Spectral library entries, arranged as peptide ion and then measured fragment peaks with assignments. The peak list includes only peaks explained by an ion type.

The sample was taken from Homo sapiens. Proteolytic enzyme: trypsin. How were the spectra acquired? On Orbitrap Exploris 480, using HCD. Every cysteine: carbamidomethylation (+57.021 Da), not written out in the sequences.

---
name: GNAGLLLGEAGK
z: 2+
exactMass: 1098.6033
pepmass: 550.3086
msms:
  129.102: 56  # y1-H2O
  130.087: 20  # y1-NH3
  143.118: 17  # internal-GL-CO
  144.077: 14  # a2
  147.113: 28  # y1
  155.045: 24  # b2-NH3
  171.113: 16  # internal-GL
  172.072: 100  # b2
  187.108: 23  # y2-NH3
  204.134: 20  # y2
  226.082: 15  # b3-NH3
  242.149: 11  # internal-AGL
  243.108: 13  # b3
  258.108: 11  # internal-GEA
  275.172: 41  # y3
  283.104: 57  # b4-NH3
  300.136: 21  # b4
  396.190: 24  # b5-NH3
  461.235: 71  # y5
  509.275: 12  # b6-NH3
  574.320: 76  # y6
  687.401: 76  # y7
  800.494: 15  # y8
  857.505: 58  # y9
  928.539: 18  # y10
Confidence in the match: 99%

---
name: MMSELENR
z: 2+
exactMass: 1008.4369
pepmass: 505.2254
msms:
  112.085: 8  # imm(R-NH3)
  158.093: 7  # y1-NH3
  175.119: 27  # y1
  235.092: 34  # a2
  263.087: 9  # b2
  289.161: 18  # y2
  418.206: 10  # y3
  531.288: 23  # y4
  660.332: 13  # y5
  747.361: 100  # y6
  878.399: 22  # y7
Confidence in the match: 99%

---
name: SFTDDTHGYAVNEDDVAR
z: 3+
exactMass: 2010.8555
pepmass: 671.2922
msms:
  110.071: 18  # imm(H)
  120.081: 31  # imm(F)
  136.076: 6  # imm(Y)
  175.119: 12  # y1
  207.113: 100  # a2
  235.107: 17  # b2
  246.155: 4  # y2
  345.225: 11  # y3
  460.254: 20  # y4
  575.279: 15  # y5
  673.312: 9  # y12++
  704.322: 10  # y6
  723.839: 4  # y13++
  801.338: 5  # y7-NH3
  818.362: 28  # y7
  861.330: 9  # b8
  880.374: 4  # y16-H2O++
  889.385: 14  # y16++
  889.884: 19  # y16++ isotope
  917.434: 10  # y8
  988.473: 15  # y9
  1024.417: 5  # b9
  1095.435: 5  # b10
  1151.529: 9  # y10
  1208.555: 28  # y11
Confidence in the match: 99%

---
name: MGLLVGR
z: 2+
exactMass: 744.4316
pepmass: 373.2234
msms:
  112.087: 3  # imm(R-NH3)
  143.118: 6  # internal-GL-CO
  158.092: 6  # y1-NH3
  161.074: 8  # a2
  171.113: 4  # internal-GL
  175.119: 21  # y1
  185.165: 4  # internal-LV-CO
  189.069: 29  # b2
  199.181: 15  # internal-LL-CO
  213.160: 3  # internal-LV
  215.113: 7  # y2-NH3
  227.177: 6  # internal-LL
  232.140: 13  # y2
  284.197: 9  # internal-GLL
  302.155: 14  # b3
  314.180: 8  # y3-NH3
  331.209: 39  # y3
  444.293: 56  # y4
  557.378: 24  # y5
  614.399: 100  # y6
Confidence in the match: 99%